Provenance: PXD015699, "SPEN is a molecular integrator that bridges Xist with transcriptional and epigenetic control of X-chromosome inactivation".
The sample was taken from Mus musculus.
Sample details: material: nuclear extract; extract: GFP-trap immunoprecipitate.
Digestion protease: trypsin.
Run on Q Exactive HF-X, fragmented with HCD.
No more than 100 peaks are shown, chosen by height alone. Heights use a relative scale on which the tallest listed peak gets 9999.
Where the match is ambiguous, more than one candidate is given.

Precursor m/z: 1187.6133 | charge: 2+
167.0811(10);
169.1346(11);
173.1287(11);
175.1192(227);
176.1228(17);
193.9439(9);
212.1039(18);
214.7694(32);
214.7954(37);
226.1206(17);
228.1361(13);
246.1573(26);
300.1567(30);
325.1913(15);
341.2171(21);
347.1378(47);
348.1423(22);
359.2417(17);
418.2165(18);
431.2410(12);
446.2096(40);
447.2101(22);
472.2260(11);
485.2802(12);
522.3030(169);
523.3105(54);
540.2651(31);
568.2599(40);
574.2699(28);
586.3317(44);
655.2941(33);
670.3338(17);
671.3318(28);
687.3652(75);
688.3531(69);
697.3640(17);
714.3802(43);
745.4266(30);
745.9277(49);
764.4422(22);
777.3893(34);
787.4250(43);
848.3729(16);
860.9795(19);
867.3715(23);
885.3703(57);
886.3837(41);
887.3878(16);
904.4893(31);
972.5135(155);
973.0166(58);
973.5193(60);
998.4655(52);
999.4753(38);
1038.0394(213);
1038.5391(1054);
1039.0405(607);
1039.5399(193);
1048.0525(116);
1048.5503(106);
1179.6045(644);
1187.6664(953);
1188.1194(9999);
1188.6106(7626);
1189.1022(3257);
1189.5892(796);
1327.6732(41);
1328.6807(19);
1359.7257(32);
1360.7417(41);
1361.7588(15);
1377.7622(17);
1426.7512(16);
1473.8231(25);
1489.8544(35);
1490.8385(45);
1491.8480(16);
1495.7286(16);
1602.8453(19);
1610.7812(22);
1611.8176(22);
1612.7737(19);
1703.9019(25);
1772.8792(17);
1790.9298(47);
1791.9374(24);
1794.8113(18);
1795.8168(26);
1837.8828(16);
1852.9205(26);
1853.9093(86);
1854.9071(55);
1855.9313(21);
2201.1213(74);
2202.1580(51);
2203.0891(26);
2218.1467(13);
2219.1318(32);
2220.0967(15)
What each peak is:
* 175.1192 = y1
* 176.1228 = y1 iso1
* 246.1573 = y2
* 300.1567 = b3
* 359.2417 = y3
* 522.3030 = y4
* 523.3105 = y4 iso1
* 540.2651 = a5
* 568.2599 = b5
* 655.2941 = b6
* 745.4266 = y12++
* 745.9277 = y12++ iso1
* 764.4422 = y6
* 867.3715 = b8-H2O
* 885.3703 = b8
* 972.5135 = y16++
* 973.0166 = y16++ iso1
* 973.5193 = y16++ iso2
* 998.4655 = b9
* 999.4753 = b9 iso1
* 1038.0394 = y17++
* 1359.7257 = y11-NH3
* 1489.8544 = y12
* 1610.7812 = b14
* 1852.9205 = b16
Top candidate: LADMHSTEISLQQRLEYIAR
Conf.: 0.99
PTMs: none
Theoretical neutral mass: 2373.2111 Da
Error: +0.4 ppm
Matched intensity: 5%
Backbone bonds with an ion: 11 of 19
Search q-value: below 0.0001